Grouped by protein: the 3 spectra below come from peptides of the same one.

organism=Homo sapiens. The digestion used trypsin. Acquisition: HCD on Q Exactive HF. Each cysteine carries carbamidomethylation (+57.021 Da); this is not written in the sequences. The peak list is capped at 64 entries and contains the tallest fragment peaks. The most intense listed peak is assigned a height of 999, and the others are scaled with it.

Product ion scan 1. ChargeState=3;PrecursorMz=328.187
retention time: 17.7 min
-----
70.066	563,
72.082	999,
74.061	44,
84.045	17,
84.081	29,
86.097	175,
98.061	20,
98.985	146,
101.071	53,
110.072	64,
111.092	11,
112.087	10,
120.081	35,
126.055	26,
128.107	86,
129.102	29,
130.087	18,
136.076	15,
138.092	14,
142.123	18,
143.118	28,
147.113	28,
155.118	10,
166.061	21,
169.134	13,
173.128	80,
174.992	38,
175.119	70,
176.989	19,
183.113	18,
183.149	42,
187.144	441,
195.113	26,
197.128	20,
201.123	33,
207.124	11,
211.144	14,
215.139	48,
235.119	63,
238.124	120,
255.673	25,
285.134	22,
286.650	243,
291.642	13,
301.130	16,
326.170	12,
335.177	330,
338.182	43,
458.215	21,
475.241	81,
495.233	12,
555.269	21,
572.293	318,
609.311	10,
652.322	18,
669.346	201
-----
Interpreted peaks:
m/z 70.066: Imm-P
m/z 72.082: Imm-V
m/z 74.061: Imm-T
m/z 86.097: Imm-L/I
m/z 110.072: Imm-H
m/z 112.087: Imm-R-NH3
m/z 136.076: Imm-Y
m/z 173.128: a2+
m/z 175.119: y1+
m/z 183.113: b2-H2O+
m/z 183.149: internal LP-CO
m/z 187.144: internal TL-CO
m/z 195.113: internal PP
m/z 197.128: internal TL-H2O
m/z 201.123: b2+
m/z 207.124: internal PH-CO
m/z 211.144: internal LP
m/z 215.139: internal TL
m/z 235.119: internal PH
m/z 238.124: y3++
m/z 286.650: y4++
m/z 301.130: internal HY
m/z 335.177: y5++
m/z 338.182: y2+
m/z 458.215: y3-NH3+
m/z 475.241: y3+
m/z 495.233: internal PPHY
m/z 555.269: y4-NH3+
m/z 572.293: y4+
m/z 652.322: y5-NH3+
m/z 669.346: y5+
Proposed peptides:
1) VTLPPHYR (0.99)

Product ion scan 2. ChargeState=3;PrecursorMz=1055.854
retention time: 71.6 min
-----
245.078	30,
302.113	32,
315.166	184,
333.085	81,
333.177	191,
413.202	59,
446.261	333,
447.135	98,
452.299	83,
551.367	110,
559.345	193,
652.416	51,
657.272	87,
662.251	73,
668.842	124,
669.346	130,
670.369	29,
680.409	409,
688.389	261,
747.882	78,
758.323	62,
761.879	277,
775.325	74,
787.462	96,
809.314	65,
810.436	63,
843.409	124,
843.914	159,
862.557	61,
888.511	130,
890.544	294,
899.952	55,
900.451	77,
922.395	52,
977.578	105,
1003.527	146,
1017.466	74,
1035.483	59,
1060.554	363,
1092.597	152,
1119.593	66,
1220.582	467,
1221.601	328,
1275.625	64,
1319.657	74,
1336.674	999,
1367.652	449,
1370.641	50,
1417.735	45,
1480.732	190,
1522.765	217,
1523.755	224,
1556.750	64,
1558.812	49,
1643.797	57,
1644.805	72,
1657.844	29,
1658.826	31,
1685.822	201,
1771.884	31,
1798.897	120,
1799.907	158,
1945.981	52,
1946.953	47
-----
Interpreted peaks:
m/z 245.078: internal DE
m/z 302.113: internal DW
m/z 315.166: y3-H2O+
m/z 333.085: internal CGD
m/z 333.177: y3+
m/z 413.202: internal PISD
m/z 446.261: y4+
m/z 447.135: internal SDED
m/z 452.299: b4+
m/z 551.367: b5+
m/z 559.345: y5+
m/z 652.416: a6+
m/z 657.272: internal PISDED
m/z 668.842: b12++
m/z 669.346: b12++ isotope
m/z 670.369: y6-H2O+
m/z 680.409: b6+
m/z 688.389: y6+
m/z 761.879: b13++
m/z 787.462: y7+
m/z 843.409: b14++
m/z 843.914: b14++ isotope
m/z 862.557: a8+
m/z 888.511: y8+
m/z 890.544: b8+
m/z 899.952: b15++
m/z 900.451: b15++ isotope
m/z 977.578: b9+
m/z 1003.527: y9+
m/z 1060.554: y10+
m/z 1092.597: b10+
m/z 1220.582: y11+
m/z 1319.657: b12-NH3+
m/z 1336.674: b12+
m/z 1367.652: y12+
m/z 1480.732: y13+
m/z 1522.765: b13+
m/z 1643.797: y14+
m/z 1644.805: y14+ isotope
m/z 1685.822: b14+
m/z 1798.897: b15+
m/z 1799.907: b15+ isotope
m/z 1945.981: b16+
Proposed peptides:
1) RPVVVEPISDEDWYLFCGDTVEILEGK (0.99)

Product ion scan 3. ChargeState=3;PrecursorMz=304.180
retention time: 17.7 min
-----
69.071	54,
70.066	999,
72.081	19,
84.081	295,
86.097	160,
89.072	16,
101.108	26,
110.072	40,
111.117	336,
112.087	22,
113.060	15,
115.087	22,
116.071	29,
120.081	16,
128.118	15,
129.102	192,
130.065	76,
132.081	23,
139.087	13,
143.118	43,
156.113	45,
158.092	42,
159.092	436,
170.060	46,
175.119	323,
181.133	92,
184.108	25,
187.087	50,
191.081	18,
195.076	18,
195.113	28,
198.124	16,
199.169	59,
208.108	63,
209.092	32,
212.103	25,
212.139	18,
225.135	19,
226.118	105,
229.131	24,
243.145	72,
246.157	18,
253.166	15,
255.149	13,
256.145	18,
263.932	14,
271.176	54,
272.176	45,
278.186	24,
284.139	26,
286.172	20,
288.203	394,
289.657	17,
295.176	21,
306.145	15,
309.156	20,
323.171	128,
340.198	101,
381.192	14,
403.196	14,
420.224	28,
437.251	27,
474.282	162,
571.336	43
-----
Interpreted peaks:
m/z 70.066: Imm-P
m/z 84.081: Imm-K-NH3
m/z 86.097: Imm-L/I
m/z 101.108: a1+
m/z 112.087: Imm-R-NH3
m/z 158.092: y1-NH3+
m/z 159.092: Imm-W
m/z 175.119: y1+
m/z 184.108: internal NP-CO
m/z 195.113: internal PP
m/z 212.103: internal NP
m/z 225.135: b2-H2O+
m/z 226.118: b2-NH3+
m/z 229.131: y3-NH3++
m/z 243.145: b2+
m/z 256.145: internal PW-CO
m/z 271.176: y2-NH3+
m/z 284.139: internal PW
m/z 286.172: y4++
m/z 288.203: y2+
m/z 309.156: internal NPP
m/z 323.171: b3-NH3+
m/z 340.198: b3+
m/z 381.192: internal PPW
m/z 420.224: b4-NH3+
m/z 437.251: b4+
m/z 474.282: y3+
m/z 571.336: y4+
Proposed peptides:
1) KNPPWIR (0.99)

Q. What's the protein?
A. Large ribosomal subunit protein uL24m (MRPL24, Q96A35).

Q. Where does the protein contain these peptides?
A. VTLPPHYR (13-20), KNPPWIR (34-40), RPVVVEPISDEDWYLFCGDTVEILEGK (42-68).

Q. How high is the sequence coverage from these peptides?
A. Coverage: 42 of 216 residues, 19%.